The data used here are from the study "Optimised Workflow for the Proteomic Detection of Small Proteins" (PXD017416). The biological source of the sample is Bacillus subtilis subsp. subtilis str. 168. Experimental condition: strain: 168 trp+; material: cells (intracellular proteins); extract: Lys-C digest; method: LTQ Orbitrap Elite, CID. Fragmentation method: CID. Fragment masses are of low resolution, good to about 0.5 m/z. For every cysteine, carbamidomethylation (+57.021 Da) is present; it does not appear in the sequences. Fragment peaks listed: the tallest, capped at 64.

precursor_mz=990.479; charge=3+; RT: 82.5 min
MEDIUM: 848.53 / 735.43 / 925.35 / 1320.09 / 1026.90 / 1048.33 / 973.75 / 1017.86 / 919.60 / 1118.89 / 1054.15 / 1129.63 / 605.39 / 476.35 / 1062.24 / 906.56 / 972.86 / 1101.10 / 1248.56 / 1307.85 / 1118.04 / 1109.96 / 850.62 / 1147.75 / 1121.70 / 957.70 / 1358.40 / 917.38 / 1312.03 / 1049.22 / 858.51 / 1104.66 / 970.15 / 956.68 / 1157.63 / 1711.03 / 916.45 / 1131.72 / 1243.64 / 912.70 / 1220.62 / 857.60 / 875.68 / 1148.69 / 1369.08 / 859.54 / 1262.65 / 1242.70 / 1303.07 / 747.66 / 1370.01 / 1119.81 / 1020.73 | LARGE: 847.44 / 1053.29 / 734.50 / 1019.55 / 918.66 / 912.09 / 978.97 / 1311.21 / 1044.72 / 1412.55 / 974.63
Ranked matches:
  AFIN[+0.9840]GNTGVVFGEWSEIQTAIEENQSK | 60%
  AFINGN[+0.9840]TGVVFGEWSEIQTAIEENQSK | 25%
  other | 15%
Protein: 2,3,4,5-tetrahydropyridine-2,6-dicarboxylate N-acetyltransferase (dapH, O34981)
Fragment matches, taking the likeliest candidate: 847.44 y7, 1053.29 b20-H2O++, 734.50 y6, 1019.55 y9, 918.66 y8, 912.09 b17++, 1412.55 b26++, 974.63 b10, 848.53 y7 isotope, 735.43 y6 isotope, 925.35 y16++, 1320.09 y24++, 1026.90 b19++, 1048.33 y18++, 919.60 y8 isotope, 1118.89 b21++, 1129.63 y10-H2O, 605.39 y5, 476.35 y4, 1062.24 b20++, 1307.85 b13, 1147.75 y10, 1121.70 b11, 858.51 b9-NH3, 1104.66 b11-NH3, 857.60 b9-H2O, 1148.69 y10 isotope, 1369.08 b25++, 1242.70 y11-H2O, 747.66 b14++, 1020.73 y9 isotope